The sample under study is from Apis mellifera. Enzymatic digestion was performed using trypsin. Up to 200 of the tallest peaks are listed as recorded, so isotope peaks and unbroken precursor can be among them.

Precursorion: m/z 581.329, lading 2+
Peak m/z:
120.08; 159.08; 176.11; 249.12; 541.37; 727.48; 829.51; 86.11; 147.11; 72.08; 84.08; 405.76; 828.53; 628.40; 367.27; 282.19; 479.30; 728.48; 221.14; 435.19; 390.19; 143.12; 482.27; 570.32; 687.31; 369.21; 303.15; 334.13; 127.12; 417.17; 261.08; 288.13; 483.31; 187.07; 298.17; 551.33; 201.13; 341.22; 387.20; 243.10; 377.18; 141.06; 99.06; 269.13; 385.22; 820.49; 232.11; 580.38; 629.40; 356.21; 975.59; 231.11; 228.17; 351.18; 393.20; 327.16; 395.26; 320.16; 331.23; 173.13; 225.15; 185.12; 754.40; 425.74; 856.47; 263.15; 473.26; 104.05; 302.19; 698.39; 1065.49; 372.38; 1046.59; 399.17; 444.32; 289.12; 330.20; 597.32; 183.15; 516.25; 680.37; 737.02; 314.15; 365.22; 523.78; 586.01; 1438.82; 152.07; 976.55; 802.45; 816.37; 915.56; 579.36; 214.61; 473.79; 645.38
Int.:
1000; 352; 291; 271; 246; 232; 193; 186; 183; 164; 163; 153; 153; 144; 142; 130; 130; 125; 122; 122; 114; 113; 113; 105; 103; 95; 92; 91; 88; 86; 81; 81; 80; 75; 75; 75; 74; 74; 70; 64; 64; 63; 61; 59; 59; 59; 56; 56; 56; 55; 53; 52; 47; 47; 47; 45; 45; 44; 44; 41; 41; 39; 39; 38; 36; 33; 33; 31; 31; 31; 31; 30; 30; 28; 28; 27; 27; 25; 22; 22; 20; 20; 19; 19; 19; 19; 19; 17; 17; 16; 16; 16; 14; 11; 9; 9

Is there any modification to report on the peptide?
No modification to report.

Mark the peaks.
72.08 immonium V, 84.08 immonium K-NH3, 120.08 immonium F, 147.11 y1, 159.08 a2, 185.12 LA internal, 187.07 b2, 231.11 FT-H2O internal, 249.12 FT internal, 298.17 SPL internal, 320.16 AFT internal, 331.23 y3, 334.13 b3, 369.21 SPLA internal, 395.26 PLAL internal, 405.76 y8-H2O²⁺, 417.17 b4-H2O, 435.19 b4, 444.32 y4, 479.30 y9-H2O²⁺, 516.25 b5-H2O, 541.37 y5, 628.40 y6, 629.40 y6 13C, 727.48 y7, 728.48 y7 13C, 828.53 y8, 975.59 y9, 1046.59 y10

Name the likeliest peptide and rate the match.
DAFTVSPLALK (high)

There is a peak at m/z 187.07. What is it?
m/z 187.07 = b2; the first 2 residues (DA), charge 1+.